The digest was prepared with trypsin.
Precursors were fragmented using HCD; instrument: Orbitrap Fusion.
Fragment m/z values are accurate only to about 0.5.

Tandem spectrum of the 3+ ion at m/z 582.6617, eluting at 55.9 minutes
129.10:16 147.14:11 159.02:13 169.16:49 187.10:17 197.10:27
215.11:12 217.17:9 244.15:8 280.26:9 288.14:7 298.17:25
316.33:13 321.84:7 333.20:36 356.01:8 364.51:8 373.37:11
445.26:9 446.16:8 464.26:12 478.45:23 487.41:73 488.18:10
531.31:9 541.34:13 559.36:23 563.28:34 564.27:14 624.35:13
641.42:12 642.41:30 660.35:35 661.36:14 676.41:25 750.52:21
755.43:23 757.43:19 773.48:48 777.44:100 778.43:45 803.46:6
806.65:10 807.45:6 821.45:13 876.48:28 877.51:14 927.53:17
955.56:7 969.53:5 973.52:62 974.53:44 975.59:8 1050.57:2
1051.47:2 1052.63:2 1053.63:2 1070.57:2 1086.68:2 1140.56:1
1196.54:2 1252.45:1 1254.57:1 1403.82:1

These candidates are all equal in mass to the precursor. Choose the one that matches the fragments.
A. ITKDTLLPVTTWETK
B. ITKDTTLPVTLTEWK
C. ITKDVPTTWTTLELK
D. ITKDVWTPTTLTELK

The answer is ITKDTTLPVTLTEWK, option B. Matched ions (b and y): 7 for A, 18 for B, 5 for C and 3 for D.

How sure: almost certain, 99%
Peak assignments: y1-H2O (129.10); y1 (147.14); immonium W (159.02); a2 (187.10); b2-H2O (197.10); b2 (215.11); b5(2+) (280.26); y2 (333.20); y3-NH3 (445.26); y8-H2O(2+) (478.45); y8(2+) (487.41); a5 (531.31); b5-H2O (541.34); b5 (559.36); y4 (563.28); y4+i (564.27); b6-H2O or b12(2+) (642.41); b6 (660.35); b6+i (661.36); y5 (676.41); b7-H2O (755.43); y13-H2O(2+) (757.43); b7 (773.48); y6 (777.44); y6+i (778.43); y7 (876.48); y7+i (877.51); y8-H2O (955.56); b9 (969.53); y8 (973.52); y8+i (974.53); b10-H2O (1052.63); b10-NH3 (1053.63); b10 (1070.57); y9 (1086.68); y12 (1403.82)